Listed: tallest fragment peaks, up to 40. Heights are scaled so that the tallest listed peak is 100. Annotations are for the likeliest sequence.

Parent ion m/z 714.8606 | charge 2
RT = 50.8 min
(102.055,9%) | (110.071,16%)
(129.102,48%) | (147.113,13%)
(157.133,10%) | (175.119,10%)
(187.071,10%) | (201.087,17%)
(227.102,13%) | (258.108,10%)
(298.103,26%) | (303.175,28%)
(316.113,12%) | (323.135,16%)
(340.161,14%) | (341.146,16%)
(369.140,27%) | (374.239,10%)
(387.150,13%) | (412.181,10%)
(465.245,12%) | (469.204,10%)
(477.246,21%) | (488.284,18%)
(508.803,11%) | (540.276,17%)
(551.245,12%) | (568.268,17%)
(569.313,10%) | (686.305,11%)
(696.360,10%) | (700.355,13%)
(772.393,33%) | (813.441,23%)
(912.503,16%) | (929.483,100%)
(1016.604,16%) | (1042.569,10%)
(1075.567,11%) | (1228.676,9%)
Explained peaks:
y1	147.11
y4	477.25
y8	929.48
y8 2+	465.25
y9	1042.57
b2	187.07
b3	316.11
b4	387.15
y1-H2O	129.10
b3-H2O	298.10
b4-H2O	369.14
a1	102.06
GEA internal	258.11
PNQ internal	340.16
PNQIS internal	540.28
Candidate: EGEALPNQISWGK
Certainty: 99%
Modifications: none | Monoisotopic mass: 1427.7045 Da | Precursor mass error: +1.5 ppm | Bonds covered: 6 of 12 | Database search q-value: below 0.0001 | Neutral mass: 1427.707 Da | Residues whose order the peaks leave open: E1-G2, P6-I9, S10-G12

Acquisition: The specimen is from Maribacter sp. MAR_2009_72. Sample conditions: strain: MAR_2009_72 (DSM 29384); material: cells; medium: HaHa_100V with 0.3 g/L casamino acids; treatment: galactose; dose: 2 g/L; time: harvest at OD600 0.25. Cleaved with trypsin. The measurements used Q Exactive HF as the mass spectrometer and HCD for fragmentation.